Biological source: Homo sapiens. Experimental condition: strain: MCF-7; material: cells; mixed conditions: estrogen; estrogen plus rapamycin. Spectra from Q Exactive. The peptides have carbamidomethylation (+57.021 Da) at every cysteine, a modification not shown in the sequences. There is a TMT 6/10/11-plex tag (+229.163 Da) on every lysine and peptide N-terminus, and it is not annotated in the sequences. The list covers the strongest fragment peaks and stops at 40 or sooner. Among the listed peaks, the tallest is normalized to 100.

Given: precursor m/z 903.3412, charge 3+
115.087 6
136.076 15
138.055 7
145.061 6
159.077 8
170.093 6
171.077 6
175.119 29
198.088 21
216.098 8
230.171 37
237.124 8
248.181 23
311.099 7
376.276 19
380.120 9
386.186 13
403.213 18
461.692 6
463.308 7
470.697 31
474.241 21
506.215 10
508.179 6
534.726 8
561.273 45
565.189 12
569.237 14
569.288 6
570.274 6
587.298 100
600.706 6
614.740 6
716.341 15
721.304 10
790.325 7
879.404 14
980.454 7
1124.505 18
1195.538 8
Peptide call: EDSCS(ph)GS(ph)DAGSAAGSTYEPSPMR
Posterior probability: 90%
Chemical formula: C98[13C]4H161N28[15N]O49P2S2; Matched intensity: 67%; Backbone bonds with an ion: 11 of 22; From protein: HEAT repeat-containing protein 6 (HEATR6, Q6AI08); Residues: 666-688; Taxon: Homo sapiens; Precursor neutral mass: 2707.002 Da
Fragment ions:
| m/z | ion |
|---|---|
| 136.076 | Y immonium |
| 145.061 | GS internal |
| 159.077 | SA internal |
| 175.119 | y1 |
| 198.088 | AGS-H2O internal |
| 216.098 | AGS internal |
| 230.171 | tag ion |
| 386.186 | y3-NH3 |
| 403.213 | y3 |
| 474.241 | b2 |
| 561.273 | b3 |
| 569.288 | y5-H2O |
| 570.274 | y5-NH3 |
| 587.298 | y5 |
| 716.341 | y6 |
| 721.304 | b4 |
| 790.325 | b5-H3PO4 |
| 879.404 | y7 |
| 980.454 | y8 |
| 1124.505 | y10 |
| 1195.538 | y11 |